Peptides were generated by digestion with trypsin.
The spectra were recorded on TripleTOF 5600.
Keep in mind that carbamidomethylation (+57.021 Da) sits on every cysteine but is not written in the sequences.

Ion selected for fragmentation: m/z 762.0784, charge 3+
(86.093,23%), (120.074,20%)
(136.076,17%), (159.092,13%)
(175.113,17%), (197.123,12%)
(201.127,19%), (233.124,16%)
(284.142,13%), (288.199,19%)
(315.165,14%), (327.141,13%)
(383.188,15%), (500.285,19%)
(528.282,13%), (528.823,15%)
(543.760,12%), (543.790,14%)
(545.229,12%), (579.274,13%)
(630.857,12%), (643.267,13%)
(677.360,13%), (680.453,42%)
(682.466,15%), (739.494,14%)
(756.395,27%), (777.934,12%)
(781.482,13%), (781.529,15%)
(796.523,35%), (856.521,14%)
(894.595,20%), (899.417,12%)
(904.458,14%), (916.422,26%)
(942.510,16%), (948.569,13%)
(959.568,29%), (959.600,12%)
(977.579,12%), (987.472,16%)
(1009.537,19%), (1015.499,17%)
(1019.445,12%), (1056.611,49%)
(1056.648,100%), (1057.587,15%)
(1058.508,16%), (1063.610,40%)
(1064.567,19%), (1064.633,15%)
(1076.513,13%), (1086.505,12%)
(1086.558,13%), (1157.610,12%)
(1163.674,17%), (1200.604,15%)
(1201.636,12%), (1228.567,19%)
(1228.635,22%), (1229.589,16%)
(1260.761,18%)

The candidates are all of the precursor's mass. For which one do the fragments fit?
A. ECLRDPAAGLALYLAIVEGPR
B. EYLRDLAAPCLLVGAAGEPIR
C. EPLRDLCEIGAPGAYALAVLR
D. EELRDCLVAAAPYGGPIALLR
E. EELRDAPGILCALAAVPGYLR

EELRDCLVAAAPYGGPIALLR, labeled D. In terms of matched b and y ions, the counts are 0 for A, 1 for B, 1 for C, 12 for D and 3 for E.

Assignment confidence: 99%
Fragment matches:
136.076,immonium Y
288.199,y2
500.285,a4
528.282,b4
528.823,y10++
543.760,b9++
579.274,b10++
682.466,y6
739.494,y7
756.395,parent-NH3+++
916.422,b7
959.568,y9
1015.499,b8
1056.611,y10
1086.505,b9